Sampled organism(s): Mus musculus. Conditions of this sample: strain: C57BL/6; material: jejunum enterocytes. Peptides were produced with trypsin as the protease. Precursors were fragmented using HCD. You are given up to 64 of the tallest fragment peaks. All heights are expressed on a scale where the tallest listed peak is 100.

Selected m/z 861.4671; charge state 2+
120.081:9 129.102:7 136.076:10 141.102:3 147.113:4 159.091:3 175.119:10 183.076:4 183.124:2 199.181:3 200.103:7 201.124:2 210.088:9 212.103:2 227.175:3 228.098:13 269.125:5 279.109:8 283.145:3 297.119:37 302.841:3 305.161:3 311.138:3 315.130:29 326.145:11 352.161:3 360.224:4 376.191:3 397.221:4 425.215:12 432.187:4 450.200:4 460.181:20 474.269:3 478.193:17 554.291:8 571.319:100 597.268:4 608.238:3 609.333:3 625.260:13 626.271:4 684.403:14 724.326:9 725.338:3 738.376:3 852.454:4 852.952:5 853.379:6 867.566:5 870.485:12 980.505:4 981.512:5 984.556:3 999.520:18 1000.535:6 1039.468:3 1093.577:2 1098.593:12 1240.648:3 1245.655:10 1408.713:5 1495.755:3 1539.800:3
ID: [Delta:H(2)C(2)]-RGELFLLEESSIFR
Estimated probability: 40%
Competing matches: something else (prob. 60%)
Precursor neutral mass: 1720.920 Da
Annotated peaks:
- 425.215: y7-18^2+
- 175.119: y1
- 120.081: imm(F)
- 852.952: p-17^2+
- 980.505: y8
- 852.454: p-18^2+
- 609.333: y5
- 352.161: b3-17
- 1240.648: y10
- 305.161: y2-17
- 1539.800: y13
- 738.376: y6
- 984.556: b8
- 1093.577: y9
- 183.124: b1